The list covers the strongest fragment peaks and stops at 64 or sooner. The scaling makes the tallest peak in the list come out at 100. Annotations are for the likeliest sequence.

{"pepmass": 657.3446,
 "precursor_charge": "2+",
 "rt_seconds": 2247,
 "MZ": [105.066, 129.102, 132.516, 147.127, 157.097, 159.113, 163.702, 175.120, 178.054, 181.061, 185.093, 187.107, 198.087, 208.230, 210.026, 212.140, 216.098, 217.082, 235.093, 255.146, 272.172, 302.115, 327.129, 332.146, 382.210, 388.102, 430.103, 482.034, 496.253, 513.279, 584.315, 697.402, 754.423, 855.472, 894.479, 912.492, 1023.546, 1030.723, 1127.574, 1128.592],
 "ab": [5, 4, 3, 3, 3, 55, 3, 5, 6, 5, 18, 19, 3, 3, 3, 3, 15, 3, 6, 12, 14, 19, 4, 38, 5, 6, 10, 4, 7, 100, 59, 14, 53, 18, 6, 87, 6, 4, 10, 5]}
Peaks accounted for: y1 175.120, y2 272.172, y5 513.279, y6 584.315, y7 697.402, y8 754.423, y9 855.472, y10 912.492, y12 1127.574, b2 187.107, y2-NH3 255.146, y5-NH3 496.253, y10-H2O 894.479, a2 159.113, int SP-CO 157.097, int SP 185.093, int SQ-H2O 198.087, int SQ 216.098
Assignment: SVSQGTGLAPGSPR
ID confidence: 0.99
PTMs: none; Elemental formula: C54H92N18O20; Calculated mass: 1312.6735 Da; Bond coverage: 9 of 13; Observed mass: 1312.675 Da; Stretches of unproven order: S1-V2, S3-Q4, P10-S12

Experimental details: Peptides were produced with trypsin as the protease. MS instrument: Q Exactive HF.